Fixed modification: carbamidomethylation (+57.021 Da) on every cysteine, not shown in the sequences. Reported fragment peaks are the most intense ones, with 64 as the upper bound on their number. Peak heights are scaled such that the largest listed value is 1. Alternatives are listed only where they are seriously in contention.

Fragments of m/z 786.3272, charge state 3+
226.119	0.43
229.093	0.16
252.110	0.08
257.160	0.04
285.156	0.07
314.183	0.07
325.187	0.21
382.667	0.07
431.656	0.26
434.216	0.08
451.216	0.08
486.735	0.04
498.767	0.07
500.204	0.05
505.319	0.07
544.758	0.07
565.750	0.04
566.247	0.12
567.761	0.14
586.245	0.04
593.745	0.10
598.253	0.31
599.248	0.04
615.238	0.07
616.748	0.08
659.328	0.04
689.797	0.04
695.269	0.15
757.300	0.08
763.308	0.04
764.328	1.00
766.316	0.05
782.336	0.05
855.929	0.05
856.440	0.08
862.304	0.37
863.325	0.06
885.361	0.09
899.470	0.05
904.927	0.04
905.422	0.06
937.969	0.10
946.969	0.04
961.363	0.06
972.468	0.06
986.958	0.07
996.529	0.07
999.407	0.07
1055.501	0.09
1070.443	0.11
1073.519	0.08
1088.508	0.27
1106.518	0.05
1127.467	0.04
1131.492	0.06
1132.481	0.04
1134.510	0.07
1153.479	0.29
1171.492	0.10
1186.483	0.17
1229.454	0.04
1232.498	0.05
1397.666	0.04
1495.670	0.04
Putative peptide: NHLS(ph)PQQGGATPQVPS(ph)PCCR(+6) - secure
Formula: C83[13C]6H145N31O36P2S2
Precursor error: +0.5 ppm
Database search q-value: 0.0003
Protein match: Sentrin-specific protease 3 (SENP3, Q9H4L4)
Location: 166-185
Protein's organism: Homo sapiens
Observed mass: 2355.960 Da
Fragment matches: {"internal PQ": 226.119, "b2": 252.110, "internal PQV": 325.187, "y6-H3PO4 2+": 382.667, "y6 2+": 431.656, "b4-H3PO4": 434.216, "b9-H3PO4 2+": 451.216, "b10-H3PO4 2+": 486.735, "b9 2+": 500.204, "y9-H3PO4 2+": 544.758, "b11 2+": 586.245, "y9 2+": 593.745, "y4": 598.253, "b6-H3PO4": 659.328, "b13-H2O 2+": 689.797, "b6": 757.300, "y6-H3PO4": 764.328, "y6": 862.304, "b7": 885.361, "b10-H3PO4": 972.468, "b9": 999.407, "b10": 1070.443, "b11-H3PO4": 1073.519, "y9-H3PO4": 1088.508, "b11-H2O": 1153.479, "b11": 1171.492, "y9": 1186.483, "b14": 1495.670}

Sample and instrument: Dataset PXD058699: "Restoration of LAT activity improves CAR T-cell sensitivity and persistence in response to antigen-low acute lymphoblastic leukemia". This one is from Homo sapiens. The proteins were cleaved with trypsin. MS2 spectra: HCD, acquired on Q Exactive HF-X.